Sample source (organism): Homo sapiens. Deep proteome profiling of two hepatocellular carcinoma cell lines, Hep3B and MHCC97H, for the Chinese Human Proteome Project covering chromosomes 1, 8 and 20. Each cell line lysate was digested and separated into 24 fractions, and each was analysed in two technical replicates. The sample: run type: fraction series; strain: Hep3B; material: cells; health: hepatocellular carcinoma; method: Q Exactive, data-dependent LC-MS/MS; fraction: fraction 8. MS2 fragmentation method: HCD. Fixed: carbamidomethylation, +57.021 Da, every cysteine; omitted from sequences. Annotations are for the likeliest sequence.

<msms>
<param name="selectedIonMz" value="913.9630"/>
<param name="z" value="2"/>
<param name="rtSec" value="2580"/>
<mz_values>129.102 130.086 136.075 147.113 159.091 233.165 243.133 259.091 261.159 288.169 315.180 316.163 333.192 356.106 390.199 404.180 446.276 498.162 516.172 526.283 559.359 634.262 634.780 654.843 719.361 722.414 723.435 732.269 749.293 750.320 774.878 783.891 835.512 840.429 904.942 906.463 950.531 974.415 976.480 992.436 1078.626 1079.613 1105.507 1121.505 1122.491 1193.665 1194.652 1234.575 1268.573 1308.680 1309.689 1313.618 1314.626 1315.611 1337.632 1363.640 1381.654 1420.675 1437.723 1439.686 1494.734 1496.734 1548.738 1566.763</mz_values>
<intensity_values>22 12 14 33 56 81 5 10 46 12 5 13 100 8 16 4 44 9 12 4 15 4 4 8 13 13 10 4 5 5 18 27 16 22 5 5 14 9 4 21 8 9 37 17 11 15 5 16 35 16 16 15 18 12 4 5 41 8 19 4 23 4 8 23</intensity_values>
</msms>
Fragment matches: y1 at 147.113; y2 at 333.192; y3 at 446.276; y4 at 559.359; y5 at 722.414; y6 at 835.512; y7 at 950.531; y8 at 1078.626; y9 at 1193.665; y10 at 1308.680; y10++ at 654.843; y11 at 1437.723; y11++ at 719.361; y12 at 1566.763; y12++ at 783.891; y13++ at 840.429; b2 at 261.159; b3 at 390.199; b5 at 634.262; b6 at 749.293; b8 at 992.436; b9 at 1105.507; b10 at 1268.573; b10++ at 634.780; b11 at 1381.654; b12 at 1494.734; y1-H2O at 129.102; y1-NH3 at 130.086; y2-H2O at 315.180; y2-NH3 at 316.163; y11-NH3 at 1420.675; y12-H2O at 1548.738; y12-H2O++ at 774.878; b8-H2O at 974.415; b11-H2O at 1363.640; a2 at 233.165; p-H2O++ at 904.942; int LE at 243.133; int EE at 259.091; imm Y at 136.075; imm W at 159.091; y10 13C at 1309.689
Hits:
- FLEEDDKDLYILWK (0.99)
Elemental formula: C87H127N17O26; Calculated monoisotopic mass: 1825.9138 Da; Error: -1.3 ppm; Bonds covered: 13 of 13; Protein match: Dipeptidyl peptidase 3 (DPP3, Q9NY33); Position in protein: 426-439; Measured neutral mass: 1825.911 Da